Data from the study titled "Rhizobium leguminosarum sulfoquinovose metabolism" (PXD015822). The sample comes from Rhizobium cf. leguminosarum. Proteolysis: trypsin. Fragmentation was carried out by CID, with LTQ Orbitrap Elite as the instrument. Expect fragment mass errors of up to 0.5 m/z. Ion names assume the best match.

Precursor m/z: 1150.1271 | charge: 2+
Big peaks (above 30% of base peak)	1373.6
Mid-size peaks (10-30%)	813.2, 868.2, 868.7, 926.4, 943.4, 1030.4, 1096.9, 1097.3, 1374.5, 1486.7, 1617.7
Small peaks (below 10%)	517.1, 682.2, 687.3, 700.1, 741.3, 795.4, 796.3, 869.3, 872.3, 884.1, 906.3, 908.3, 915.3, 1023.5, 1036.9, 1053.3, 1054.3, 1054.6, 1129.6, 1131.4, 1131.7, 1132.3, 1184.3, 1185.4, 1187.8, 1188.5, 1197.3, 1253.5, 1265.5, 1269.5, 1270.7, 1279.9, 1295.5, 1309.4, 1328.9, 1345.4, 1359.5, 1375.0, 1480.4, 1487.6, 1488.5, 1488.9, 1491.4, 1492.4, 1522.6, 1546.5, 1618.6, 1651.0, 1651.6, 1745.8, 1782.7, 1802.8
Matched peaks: 517.1 y4+; 687.3 y6+ +GI; 915.3 y8+ +LD; 1030.4 y9+ +D; 1129.6 y10+ +V; 1373.6 y12+ +PF; 1486.7 y13+ +L; 1617.7 y14+ +M; 1745.8 y16+ +GA; 1802.8 y17+ +G; 1036.9 y20++ +QAA; 682.2 b8+; 813.2 b9+ +M; 926.4 b10+ +L; 1023.5 b11+ +P; 1269.5 b13+ +FV; 1782.7 b18+; 795.4 b9-H2O+; 908.3 b10-H2O+; 1651.6 b17-H2O+; 1270.7 b13+ isotope; 1374.5 y12+ isotope; 1487.6 y13+ isotope; 1618.6 y14+ isotope
Rank 1: LIQAAGGAMLPFVDLDGIQTLR
How sure: 99%
Share of listed intensity explained: 58% | Backbone bonds with an ion: 12 of 21 | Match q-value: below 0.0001 | Neutral mass: 2298.240 Da | Order not shown by the fragments: Q3-A5, G7-A8, L15-D16, G17-I18, Q19-R22